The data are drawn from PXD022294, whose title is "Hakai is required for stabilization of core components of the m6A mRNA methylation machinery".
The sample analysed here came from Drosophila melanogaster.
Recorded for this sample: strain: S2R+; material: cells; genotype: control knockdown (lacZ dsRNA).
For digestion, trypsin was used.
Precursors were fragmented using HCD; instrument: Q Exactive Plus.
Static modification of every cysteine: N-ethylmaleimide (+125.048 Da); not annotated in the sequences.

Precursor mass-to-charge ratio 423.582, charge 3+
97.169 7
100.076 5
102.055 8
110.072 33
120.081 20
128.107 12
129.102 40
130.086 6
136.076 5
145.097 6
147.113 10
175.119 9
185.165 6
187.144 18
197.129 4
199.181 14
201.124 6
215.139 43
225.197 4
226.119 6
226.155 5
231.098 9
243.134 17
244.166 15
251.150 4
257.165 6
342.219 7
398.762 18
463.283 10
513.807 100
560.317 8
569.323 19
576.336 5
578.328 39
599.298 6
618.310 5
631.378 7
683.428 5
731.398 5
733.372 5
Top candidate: LETEIAALRPR (confident)
Monoisotopic mass: 1267.7248 Da
Bond coverage: 6 of 10
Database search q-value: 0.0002
Protein's organism: Drosophila melanogaster
Neutral mass: 1267.724 Da
Stretches of unproven order: A6-P10
Assigned peaks: y1 (175.119) | y6 (683.428) | y6++ (342.219) | y7++ (398.762) | y8++ (463.283) | y9++ (513.807) | y10++ (578.328) | b2 (243.134) | y10-H2O++ (569.323) | a2 (215.139) | int. ET (231.098) | immonium E (102.055)